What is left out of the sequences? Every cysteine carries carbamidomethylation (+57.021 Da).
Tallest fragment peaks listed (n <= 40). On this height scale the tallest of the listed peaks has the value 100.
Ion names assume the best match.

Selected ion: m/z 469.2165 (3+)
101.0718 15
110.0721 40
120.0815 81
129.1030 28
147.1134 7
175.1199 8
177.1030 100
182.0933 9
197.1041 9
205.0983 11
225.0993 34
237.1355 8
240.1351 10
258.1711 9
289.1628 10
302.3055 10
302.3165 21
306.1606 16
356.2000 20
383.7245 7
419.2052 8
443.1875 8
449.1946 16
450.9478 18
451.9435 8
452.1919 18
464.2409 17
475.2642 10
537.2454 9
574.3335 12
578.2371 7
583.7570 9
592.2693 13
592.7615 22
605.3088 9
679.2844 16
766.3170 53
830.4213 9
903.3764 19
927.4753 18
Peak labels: 175.12 y1 +R | 289.16 y3 +GG | 449.19 y4 +C | 225.10 y4++ | 578.24 y5 +E | 679.28 y6 +T | 766.32 y7 +S | 903.38 y8 +H | 452.19 y8++ | 537.25 y10++ +AV | 205.10 b2 +GF | 443.19 y8-H2O++ | 592.27 y11-H2O++ | 592.76 y11-NH3++ | 177.10 a2 | 237.14 internal VH | 101.07 imm Q | 110.07 imm H | 120.08 imm F
What it could be:
1. GFQAVHSTECGGR, very strong, 99%
Formula: C57H88N20O20S
Error: +5.1 ppm
Intensity explained: 65%
Backbone bonds with an ion: 9 of 12
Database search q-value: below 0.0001
Source protein: Metalloendopeptidase (TLL2, F1MF35)
Precursor neutral mass: 1404.628 Da
Order not fixed by the main ion series: G1-F2, A4-V5

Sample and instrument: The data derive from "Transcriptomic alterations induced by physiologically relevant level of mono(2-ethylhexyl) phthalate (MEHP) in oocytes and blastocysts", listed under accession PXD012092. The sample was obtained from Bos taurus. Experimental condition: material: in vitro matured oocytes (pool of 200). The digest was prepared with trypsin. Measurements were performed with Q Exactive as the instrument.